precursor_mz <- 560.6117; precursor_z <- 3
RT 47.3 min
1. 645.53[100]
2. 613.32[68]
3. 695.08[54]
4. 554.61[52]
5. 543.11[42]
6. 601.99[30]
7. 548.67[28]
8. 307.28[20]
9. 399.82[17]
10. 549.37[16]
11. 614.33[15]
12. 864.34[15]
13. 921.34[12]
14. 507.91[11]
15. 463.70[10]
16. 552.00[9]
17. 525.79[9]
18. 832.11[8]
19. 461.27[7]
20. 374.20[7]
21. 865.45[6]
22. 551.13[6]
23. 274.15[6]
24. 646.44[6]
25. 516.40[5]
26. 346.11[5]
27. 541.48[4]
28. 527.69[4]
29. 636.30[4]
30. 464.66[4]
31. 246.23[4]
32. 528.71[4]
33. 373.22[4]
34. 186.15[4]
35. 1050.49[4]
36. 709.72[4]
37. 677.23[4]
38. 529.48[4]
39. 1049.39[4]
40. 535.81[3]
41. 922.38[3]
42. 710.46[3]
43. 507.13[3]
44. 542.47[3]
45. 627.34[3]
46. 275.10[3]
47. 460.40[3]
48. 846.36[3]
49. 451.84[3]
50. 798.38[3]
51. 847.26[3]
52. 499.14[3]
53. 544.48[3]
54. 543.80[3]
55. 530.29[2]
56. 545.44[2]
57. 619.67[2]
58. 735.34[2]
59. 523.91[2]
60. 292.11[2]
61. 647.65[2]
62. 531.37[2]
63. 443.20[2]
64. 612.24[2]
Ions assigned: 274.15 -> b2-18 | 292.11 -> b2 | 307.28 -> y6^2 | 373.22 -> b3-18 | 374.20 -> b3-17 | 399.82 -> y8^2 | 463.70 -> y14^3 | 507.91 -> y10^2 | 516.40 -> y5 | 549.37 -> y11-18^2 | 554.61 -> p-18^3 | 601.99 -> y12^2 | 613.32 -> y6 | 614.33 -> y6+i | 645.53 -> y13^2 | 695.08 -> y14^2 | 735.34 -> b7-18 | 798.38 -> y8 | 864.34 -> b8-18 | 865.45 -> b8-18+i | 921.34 -> b9-18
First choice: QYVSSTSEGKPASNPK (99%)
Modifications: none | Chemical formula: C71H114N20O27 | Error: -1.8 ppm | Backbone bonds with an ion: 7 of 15 | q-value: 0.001 | Protein: Acyl-CoA dehydrogenase ibr3 (KIW84_014321, A0A9D5BMW5) | Protein positions: 209-224 | Measured neutral mass: 1678.813 Da | Order taken from the database: Q1-Y2, S5-T6, S7-E8, G9-K10, A12-K16

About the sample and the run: Sample from Lathyrus oleraceus. The proteins underwent trypsin digestion. Setup: LTQ Orbitrap, CID. The fragment scans are low resolution (about ±0.5 m/z).